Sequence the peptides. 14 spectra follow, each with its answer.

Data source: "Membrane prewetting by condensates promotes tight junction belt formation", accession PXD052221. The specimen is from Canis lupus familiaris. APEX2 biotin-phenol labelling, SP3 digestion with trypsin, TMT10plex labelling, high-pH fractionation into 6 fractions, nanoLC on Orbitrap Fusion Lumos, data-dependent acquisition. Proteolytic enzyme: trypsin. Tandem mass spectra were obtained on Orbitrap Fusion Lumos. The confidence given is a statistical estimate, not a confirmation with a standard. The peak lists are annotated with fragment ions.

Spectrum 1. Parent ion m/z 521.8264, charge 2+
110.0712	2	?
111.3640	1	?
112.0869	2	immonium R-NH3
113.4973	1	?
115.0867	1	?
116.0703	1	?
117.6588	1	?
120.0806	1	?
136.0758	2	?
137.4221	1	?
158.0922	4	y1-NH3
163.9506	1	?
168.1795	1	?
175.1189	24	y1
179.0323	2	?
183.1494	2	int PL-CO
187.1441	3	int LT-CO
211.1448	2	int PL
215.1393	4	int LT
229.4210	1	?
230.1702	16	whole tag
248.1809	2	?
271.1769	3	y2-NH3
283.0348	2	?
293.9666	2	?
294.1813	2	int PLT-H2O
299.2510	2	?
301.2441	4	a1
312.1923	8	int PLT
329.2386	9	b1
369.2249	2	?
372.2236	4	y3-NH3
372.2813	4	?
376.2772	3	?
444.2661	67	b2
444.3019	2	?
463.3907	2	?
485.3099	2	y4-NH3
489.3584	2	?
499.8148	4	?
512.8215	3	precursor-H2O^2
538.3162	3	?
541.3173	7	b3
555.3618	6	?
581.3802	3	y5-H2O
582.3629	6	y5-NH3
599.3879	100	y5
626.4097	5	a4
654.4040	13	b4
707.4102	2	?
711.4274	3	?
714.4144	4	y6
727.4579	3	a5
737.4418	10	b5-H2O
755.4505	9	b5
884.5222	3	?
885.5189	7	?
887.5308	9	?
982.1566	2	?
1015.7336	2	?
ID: (tmt)-VDPLTLR (confident, 99%)

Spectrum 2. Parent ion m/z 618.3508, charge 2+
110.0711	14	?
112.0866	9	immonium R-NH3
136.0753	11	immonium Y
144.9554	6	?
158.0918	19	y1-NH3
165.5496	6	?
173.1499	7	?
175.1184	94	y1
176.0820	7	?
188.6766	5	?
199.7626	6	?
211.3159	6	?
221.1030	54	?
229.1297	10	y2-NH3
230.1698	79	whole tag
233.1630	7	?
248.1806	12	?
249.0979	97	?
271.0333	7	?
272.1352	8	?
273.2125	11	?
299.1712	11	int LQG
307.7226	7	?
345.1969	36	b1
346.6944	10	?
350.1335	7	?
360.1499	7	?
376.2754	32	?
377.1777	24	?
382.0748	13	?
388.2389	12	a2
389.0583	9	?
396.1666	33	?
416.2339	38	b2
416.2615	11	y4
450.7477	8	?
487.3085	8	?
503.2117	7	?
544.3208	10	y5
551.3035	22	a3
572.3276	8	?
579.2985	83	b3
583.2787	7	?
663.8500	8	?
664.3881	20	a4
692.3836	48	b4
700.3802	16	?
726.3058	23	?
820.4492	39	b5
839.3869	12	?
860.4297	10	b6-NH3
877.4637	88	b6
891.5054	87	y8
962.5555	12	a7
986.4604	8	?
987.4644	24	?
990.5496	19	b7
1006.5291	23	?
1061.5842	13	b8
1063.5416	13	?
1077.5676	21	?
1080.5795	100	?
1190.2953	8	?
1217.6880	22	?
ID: (tmt)-DAYLQGLAR (confident, 99%)

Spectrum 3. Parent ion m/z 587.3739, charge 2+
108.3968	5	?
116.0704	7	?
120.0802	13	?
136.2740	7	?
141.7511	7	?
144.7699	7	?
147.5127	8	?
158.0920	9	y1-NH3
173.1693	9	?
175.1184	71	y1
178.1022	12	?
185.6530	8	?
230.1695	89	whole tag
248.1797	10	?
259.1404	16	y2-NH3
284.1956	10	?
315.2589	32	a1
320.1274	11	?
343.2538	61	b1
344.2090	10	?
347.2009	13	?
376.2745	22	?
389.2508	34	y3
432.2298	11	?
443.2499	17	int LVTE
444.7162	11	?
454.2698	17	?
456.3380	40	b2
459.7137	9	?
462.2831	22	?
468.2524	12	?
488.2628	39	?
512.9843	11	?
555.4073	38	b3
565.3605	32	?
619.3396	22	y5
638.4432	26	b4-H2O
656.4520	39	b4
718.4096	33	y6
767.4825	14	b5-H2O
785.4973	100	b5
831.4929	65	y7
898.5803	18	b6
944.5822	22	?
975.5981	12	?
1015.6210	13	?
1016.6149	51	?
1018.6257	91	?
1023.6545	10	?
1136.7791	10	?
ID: (tmt)-LLVTELTR (confident, 99%)

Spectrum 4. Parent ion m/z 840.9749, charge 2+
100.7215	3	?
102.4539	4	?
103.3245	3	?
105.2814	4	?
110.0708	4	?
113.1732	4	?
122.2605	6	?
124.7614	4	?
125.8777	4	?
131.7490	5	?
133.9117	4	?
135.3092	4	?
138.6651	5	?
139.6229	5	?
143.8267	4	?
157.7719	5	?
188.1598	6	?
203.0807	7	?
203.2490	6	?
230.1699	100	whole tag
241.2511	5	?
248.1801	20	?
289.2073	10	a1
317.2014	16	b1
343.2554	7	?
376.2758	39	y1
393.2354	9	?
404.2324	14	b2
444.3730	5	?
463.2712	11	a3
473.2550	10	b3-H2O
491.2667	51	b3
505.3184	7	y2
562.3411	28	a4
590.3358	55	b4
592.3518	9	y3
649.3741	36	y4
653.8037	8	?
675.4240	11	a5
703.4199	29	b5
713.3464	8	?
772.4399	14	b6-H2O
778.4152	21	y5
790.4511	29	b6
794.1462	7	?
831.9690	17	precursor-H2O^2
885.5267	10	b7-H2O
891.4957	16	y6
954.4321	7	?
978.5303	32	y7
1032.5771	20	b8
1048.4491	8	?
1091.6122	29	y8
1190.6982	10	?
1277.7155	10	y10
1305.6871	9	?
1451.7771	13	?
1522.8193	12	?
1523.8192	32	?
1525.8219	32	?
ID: (tmt)-SSSVLSLEGSEK(tmt) (confident, 99%)

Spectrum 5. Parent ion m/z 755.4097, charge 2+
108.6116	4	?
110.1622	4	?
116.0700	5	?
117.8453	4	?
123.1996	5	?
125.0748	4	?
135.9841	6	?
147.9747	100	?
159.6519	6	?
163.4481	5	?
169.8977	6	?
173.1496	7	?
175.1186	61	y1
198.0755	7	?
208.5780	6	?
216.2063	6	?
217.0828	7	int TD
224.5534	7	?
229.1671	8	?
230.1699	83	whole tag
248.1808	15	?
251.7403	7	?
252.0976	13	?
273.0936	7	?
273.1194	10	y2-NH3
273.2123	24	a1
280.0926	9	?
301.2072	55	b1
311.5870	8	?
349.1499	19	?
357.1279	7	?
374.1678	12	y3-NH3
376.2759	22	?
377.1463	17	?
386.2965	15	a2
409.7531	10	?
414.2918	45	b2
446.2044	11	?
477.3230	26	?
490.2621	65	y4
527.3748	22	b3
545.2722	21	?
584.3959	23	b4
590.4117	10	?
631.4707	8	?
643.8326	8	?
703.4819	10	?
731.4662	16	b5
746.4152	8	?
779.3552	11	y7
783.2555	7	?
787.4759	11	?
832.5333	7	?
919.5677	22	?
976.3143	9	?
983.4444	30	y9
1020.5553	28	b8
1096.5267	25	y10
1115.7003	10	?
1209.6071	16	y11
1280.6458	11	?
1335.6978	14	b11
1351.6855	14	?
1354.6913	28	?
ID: (tmt)-ALLGFSSDVTDR (confident, 99%)

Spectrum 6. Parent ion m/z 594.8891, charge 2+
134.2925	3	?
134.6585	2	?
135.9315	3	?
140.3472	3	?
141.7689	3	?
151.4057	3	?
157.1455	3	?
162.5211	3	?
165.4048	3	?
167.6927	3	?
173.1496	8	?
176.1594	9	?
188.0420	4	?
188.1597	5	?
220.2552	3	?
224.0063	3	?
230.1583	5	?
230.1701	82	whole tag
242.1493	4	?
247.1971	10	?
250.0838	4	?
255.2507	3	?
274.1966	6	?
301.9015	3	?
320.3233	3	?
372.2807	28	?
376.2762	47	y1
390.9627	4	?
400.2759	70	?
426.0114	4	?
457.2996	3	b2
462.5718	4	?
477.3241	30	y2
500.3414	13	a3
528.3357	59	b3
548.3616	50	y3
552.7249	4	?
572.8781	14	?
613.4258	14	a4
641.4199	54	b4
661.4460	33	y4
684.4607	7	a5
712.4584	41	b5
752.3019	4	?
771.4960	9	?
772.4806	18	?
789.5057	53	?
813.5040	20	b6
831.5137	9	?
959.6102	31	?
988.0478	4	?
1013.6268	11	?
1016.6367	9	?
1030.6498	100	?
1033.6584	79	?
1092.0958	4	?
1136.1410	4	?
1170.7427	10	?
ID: (tmt)-NLALATK(tmt) (probable, 90%)

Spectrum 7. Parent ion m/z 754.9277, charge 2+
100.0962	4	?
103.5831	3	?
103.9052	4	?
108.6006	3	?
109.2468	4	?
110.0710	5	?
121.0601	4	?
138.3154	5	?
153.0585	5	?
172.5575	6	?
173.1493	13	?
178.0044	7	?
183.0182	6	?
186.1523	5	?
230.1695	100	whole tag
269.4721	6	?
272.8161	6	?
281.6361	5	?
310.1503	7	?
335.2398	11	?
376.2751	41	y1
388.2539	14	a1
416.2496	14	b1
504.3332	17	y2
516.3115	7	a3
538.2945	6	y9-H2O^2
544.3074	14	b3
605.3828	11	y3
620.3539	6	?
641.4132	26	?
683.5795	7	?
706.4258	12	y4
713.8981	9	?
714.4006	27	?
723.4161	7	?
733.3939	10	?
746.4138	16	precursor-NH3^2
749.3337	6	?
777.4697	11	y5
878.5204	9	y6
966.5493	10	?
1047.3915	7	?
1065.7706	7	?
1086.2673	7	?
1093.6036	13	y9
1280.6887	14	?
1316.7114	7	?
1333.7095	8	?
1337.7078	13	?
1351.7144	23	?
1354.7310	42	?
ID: (tmt)-WGASTATTQK(tmt) (confident, 99%)

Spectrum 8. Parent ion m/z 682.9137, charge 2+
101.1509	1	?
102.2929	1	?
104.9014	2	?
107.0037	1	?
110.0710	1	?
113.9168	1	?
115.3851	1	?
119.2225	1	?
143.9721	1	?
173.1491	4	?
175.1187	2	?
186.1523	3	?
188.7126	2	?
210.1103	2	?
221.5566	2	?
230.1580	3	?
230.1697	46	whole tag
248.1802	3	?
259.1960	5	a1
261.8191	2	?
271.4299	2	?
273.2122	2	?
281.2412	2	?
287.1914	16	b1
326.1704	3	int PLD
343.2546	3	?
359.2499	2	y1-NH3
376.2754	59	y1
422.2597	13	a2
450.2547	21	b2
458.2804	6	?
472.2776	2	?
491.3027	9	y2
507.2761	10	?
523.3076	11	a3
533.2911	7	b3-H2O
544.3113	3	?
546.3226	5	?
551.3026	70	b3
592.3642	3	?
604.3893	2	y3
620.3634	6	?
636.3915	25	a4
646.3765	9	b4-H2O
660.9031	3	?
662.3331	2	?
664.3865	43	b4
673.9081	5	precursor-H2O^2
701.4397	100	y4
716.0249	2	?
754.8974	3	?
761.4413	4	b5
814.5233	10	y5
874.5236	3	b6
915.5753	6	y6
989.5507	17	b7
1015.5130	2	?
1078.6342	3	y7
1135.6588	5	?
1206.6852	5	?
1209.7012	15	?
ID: (tmt)-GYTIPLDK(tmt) (confident, 99%)

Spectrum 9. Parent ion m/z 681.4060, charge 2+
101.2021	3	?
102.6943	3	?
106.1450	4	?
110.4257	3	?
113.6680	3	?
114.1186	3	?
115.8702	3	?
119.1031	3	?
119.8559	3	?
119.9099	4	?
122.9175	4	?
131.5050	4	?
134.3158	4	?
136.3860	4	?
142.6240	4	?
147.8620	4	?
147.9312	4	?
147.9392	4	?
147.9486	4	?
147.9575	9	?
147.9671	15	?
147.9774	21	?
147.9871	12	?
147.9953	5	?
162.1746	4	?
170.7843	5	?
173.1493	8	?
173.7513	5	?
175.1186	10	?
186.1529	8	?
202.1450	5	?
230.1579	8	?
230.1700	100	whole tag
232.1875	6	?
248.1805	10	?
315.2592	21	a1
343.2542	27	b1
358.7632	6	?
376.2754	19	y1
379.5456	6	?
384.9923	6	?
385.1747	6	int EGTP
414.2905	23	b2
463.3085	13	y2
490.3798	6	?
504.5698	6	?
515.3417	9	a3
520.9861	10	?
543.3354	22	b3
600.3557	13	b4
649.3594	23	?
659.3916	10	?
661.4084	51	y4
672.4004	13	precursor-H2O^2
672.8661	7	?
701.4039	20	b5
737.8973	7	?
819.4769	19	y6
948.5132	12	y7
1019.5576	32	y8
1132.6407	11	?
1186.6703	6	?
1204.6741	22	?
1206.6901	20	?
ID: (tmt)-LAEGTPTSK(tmt) (confident, 99%)

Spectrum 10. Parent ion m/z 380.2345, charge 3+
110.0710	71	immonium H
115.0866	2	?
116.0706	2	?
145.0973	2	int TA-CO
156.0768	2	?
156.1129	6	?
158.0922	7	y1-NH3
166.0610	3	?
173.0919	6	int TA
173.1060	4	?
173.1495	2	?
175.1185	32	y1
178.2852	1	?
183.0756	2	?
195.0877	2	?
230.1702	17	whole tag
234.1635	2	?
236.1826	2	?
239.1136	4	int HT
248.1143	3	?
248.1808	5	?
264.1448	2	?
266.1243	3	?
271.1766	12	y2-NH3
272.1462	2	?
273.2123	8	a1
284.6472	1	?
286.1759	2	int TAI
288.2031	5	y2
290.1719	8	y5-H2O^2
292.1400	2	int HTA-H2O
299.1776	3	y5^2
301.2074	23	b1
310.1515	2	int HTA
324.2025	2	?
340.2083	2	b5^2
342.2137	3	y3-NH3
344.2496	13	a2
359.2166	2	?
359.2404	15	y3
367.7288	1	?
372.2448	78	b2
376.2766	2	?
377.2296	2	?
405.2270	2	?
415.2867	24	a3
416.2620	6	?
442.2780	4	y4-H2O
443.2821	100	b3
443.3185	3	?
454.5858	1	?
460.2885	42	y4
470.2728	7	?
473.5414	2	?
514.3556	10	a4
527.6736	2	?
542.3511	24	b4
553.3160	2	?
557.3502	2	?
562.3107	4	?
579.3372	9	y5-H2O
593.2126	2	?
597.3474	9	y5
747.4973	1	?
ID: (tmt)-AAAVHTAIR (confident, 99%)

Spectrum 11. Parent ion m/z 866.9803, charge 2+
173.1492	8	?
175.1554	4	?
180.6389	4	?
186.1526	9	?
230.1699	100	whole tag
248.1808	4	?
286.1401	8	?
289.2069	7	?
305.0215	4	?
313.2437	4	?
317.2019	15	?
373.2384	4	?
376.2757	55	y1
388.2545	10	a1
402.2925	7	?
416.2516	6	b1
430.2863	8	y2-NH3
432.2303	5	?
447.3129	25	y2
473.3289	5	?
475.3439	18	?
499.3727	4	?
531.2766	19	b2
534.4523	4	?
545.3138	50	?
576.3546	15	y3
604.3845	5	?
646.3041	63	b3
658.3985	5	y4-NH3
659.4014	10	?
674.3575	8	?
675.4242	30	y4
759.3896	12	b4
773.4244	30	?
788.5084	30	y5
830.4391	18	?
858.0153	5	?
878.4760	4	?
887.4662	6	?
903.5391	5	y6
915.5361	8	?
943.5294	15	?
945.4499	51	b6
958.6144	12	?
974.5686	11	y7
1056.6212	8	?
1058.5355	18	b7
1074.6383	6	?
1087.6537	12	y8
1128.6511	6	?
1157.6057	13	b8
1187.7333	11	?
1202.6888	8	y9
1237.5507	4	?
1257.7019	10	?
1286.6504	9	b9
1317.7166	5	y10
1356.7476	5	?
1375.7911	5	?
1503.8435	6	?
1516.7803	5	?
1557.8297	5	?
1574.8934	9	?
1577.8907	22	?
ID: (tmt)-WDDIADLVEAK(tmt) (confident, 99%)

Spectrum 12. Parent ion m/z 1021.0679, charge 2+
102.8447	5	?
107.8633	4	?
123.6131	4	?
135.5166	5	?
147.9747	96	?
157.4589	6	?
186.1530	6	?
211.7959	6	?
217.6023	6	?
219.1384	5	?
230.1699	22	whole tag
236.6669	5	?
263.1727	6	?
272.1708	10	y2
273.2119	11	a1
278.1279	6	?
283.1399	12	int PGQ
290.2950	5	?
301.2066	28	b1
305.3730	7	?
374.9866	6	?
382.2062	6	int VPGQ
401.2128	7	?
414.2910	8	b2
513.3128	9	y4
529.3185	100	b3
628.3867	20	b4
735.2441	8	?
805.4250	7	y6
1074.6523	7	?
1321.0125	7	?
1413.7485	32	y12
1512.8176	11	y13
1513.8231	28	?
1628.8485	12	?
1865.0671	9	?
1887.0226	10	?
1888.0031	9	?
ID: (tmt)-AIDVPGQVQVYELQPR (probable, 90%)

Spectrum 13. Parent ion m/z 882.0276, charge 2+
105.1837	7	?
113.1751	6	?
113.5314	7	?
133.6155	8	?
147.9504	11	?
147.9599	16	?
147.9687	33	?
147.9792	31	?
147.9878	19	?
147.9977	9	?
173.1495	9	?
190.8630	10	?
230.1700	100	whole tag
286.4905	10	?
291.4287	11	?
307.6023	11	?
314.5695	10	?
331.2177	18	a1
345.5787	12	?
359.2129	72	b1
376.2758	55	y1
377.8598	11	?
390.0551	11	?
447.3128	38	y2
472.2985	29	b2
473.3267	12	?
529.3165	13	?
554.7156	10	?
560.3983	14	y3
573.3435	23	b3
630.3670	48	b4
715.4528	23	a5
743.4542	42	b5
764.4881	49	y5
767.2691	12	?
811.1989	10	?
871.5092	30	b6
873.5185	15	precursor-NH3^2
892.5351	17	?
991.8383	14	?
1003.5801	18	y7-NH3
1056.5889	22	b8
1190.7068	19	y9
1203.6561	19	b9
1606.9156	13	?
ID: (tmt)-ELTGIQQGFLAK(tmt) (confident, 99%)

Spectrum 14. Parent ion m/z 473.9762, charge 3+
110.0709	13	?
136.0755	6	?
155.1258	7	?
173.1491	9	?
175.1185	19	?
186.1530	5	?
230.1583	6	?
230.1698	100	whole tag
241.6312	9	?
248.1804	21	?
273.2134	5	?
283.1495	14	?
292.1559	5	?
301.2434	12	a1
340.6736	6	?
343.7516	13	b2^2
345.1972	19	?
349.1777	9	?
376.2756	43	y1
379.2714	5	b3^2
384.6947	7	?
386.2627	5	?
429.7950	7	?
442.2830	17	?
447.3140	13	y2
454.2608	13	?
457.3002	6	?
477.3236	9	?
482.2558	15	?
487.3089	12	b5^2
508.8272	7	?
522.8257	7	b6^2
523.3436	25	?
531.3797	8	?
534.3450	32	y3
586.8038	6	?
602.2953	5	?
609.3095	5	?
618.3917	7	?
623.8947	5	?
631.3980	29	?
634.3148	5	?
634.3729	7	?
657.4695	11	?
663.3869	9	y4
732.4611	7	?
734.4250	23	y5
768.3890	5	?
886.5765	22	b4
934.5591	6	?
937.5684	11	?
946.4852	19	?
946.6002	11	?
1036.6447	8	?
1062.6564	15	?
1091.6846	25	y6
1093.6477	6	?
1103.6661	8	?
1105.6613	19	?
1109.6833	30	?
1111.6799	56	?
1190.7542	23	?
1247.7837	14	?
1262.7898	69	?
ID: (tmt)-VK(tmt)AESAK(tmt) (confident, 99%)